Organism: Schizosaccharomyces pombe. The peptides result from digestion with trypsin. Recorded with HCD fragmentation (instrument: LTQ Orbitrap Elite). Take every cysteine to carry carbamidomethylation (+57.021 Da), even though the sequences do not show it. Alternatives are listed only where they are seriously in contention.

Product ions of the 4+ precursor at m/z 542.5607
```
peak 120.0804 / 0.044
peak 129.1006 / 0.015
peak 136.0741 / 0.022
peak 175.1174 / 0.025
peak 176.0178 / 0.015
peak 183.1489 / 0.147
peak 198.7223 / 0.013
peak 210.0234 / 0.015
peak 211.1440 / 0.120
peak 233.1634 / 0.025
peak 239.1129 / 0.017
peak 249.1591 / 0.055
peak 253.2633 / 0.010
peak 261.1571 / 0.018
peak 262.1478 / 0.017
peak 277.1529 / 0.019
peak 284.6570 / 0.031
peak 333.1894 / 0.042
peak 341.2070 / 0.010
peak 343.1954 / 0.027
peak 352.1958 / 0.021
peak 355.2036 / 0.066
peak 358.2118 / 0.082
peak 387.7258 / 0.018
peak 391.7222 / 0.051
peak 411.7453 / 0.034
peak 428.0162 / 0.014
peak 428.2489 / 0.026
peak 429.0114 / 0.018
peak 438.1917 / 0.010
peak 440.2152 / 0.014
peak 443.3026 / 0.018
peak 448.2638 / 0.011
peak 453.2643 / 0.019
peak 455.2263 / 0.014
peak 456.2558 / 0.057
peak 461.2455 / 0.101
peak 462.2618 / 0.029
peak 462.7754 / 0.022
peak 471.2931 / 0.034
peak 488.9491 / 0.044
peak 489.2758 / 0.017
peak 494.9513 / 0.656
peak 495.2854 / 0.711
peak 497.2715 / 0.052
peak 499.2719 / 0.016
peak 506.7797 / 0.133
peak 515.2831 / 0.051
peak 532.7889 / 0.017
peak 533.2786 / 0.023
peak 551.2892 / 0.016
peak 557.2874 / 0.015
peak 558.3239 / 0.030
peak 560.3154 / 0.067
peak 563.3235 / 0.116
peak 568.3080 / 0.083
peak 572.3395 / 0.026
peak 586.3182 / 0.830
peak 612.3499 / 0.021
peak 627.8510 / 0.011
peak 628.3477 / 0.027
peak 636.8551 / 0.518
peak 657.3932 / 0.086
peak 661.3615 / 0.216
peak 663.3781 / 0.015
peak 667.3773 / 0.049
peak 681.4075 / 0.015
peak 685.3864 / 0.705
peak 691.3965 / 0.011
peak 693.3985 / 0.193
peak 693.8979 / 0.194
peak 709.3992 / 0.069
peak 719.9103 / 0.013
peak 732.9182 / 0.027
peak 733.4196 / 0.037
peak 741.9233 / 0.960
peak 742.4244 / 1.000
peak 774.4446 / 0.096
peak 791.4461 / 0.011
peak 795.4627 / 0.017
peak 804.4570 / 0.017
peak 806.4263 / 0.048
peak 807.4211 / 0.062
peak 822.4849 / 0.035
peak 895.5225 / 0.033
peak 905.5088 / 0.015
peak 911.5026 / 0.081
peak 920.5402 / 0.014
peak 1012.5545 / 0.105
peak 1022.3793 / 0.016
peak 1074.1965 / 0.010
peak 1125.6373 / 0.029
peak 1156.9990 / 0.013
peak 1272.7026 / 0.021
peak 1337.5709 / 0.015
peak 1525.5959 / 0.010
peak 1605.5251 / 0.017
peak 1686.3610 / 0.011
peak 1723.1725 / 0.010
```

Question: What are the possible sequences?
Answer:
  KGELSAVPLFITHITVQASR | 0.99

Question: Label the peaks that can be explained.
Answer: 120.0804 immonium F, 175.1174 y1, 183.1489 internal PL-CO, 211.1440 internal PL, 233.1634 internal LF-CO, 239.1129 internal TH, 261.1571 internal LF, 262.1478 y2, 284.6570 b6-H2O++, 333.1894 y3, 343.1954 b7++, 352.1958 internal ITH, 358.2118 internal PLF, 387.7258 y7++, 391.7222 b8++, 428.2489 b4, 448.2638 b9++, 456.2558 y8++, 461.2455 y4, 471.2931 internal PLFI, 494.9513 y13+++, 495.2854 y13+++ isotope, 497.2715 b5-H2O, 506.7797 y9++, 515.2831 b5, 558.3239 a6, 560.3154 y5, 563.3235 y10++, 568.3080 b6-H2O, 572.3395 internal PLFIT, 586.3182 b6, 612.3499 b17+++, 627.8510 y11-H2O++, 628.3477 y11-NH3++, 636.8551 y11++, 657.3932 a7, 661.3615 y6, 667.3773 b7-H2O, 685.3864 b7, 693.3985 y12++, 693.8979 y12++ isotope, 709.3992 internal PLFITH, 732.9182 y13-H2O++, 733.4196 y13-H2O++ isotope, 741.9233 y13++, 742.4244 y13++ isotope, 774.4446 y7, 804.4570 b15++, 895.5225 b9, 911.5026 y8, 1012.5545 y9, 1125.6373 y10, 1272.7026 y11

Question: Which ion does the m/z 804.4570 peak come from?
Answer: That peak, m/z 804.4570, is b15++: the first 15 residues (KGELSAVPLFITHIT), charge 2+.

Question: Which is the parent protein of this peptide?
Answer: Pre-mRNA-splicing factor prp12 (prp12, Q9UTT2), residues 970 to 989.